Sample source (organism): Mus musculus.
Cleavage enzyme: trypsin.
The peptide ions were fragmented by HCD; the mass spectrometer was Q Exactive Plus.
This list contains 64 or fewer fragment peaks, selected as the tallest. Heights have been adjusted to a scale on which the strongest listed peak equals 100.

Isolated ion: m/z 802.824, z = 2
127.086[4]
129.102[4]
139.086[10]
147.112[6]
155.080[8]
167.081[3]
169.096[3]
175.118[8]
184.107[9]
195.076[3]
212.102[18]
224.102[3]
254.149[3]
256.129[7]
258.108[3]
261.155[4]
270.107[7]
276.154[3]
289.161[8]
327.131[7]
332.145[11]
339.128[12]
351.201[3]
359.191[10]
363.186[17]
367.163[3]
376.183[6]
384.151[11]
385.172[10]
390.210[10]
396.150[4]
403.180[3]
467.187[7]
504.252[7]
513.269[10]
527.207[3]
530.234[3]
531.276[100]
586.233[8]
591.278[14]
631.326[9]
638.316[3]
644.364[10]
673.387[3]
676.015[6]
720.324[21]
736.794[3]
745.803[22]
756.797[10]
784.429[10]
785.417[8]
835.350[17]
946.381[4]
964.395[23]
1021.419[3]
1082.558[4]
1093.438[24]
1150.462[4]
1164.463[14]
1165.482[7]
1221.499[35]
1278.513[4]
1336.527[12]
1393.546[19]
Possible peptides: {"(+57.02)-GPGDGAEEDESNTGGR": "65%"}
Fragment annotation: 127.09 (int PG-CO), 155.08 (int PG), 175.12 (y1), 184.11 (a2), 212.10 (b2), 258.11 (int GAE), 270.11 (int PGD), 289.16 (y3), 327.13 (int PGDG), 384.15 (b4), 390.21 (y4), 504.25 (y5), 527.21 (int PGDGAE), 591.28 (y6), 720.32 (y7), 736.79 (y15-H2O^2), 745.80 (y15^2), 835.35 (y8), 946.38 (y9-H2O), 964.40 (y9), 1093.44 (y10), 1164.46 (y11), 1221.50 (y12), 1336.53 (y13), 1393.55 (y14)